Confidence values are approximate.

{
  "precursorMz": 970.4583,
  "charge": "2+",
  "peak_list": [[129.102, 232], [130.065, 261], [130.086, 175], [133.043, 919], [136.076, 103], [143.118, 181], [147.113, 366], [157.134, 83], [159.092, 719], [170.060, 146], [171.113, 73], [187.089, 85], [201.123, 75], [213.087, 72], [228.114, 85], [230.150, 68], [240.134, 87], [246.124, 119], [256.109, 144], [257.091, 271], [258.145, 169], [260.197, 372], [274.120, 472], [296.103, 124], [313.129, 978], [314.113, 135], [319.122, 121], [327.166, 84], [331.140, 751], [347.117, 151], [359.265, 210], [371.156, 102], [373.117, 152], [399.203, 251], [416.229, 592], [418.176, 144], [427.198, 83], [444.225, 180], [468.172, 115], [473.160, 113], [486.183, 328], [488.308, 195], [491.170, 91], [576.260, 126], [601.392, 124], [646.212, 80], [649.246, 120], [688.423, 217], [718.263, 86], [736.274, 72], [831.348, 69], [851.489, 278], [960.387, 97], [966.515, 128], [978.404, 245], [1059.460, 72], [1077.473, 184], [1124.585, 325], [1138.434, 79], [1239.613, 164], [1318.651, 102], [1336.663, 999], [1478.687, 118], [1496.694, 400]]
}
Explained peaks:
1336.663: y(12)
313.129: b(3)-H2O
133.043: immonium C(cam)
331.140: b(3)
159.092: immonium W
416.229: a(4)
274.120: b(2)
1496.694: y(13)
260.197: y(2)
147.113: y(1)
486.183: int(PDGTD)
1124.585: y(10)
851.489: y(7)
129.102: y(1)-H2O
688.423: y(6)
359.265: y(3)
488.308: y(4)
143.118: int(GI-CO)
444.225: b(4)
130.086: y(1)-NH3
258.145: int(SGI)
1239.613: y(11)
373.117: int(C[Carbamidomethyl]PD)
418.176: int(SGIC[Carbamidomethyl])
256.109: b(2)-H2O
966.515: y(8)
601.392: y(5)
649.246: int(PDGTDY)
246.124: a(2)
1478.687: y(13)-H2O
136.076: immonium Y
371.156: int(PDGT)
1318.651: y(12)-H2O
240.134: int(SGI-H2O)
201.123: int(SL)
171.113: int(GI)
213.087: int(PD)
Best candidate: WSGIC[Carbamidomethyl]PDGTDYSLEVLK
Estimated confidence: near certain
Mods: carbamidomethylation on C5
Molecular formula: C86H130N20O29S
Monoisotopic mass: 1938.9033 Da
Intensity explained: 76%
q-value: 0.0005
Measured neutral mass: 1938.902 Da
Order taken from the database: W1-S2, G8-T9

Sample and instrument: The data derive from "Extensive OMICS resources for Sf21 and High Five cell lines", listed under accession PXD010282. Organisms in this study: Spodoptera frugiperda and Trichoplusia ni. Sample conditions: strain: Sf21; material: cells; extract: tryptic peptides, high pH reversed-phase prefractionated; method: MaxQuant Andromeda peak list, HCD FTMS. Digestion of the proteins employed trypsin. Note that fragments of known charge are reported as if singly charged.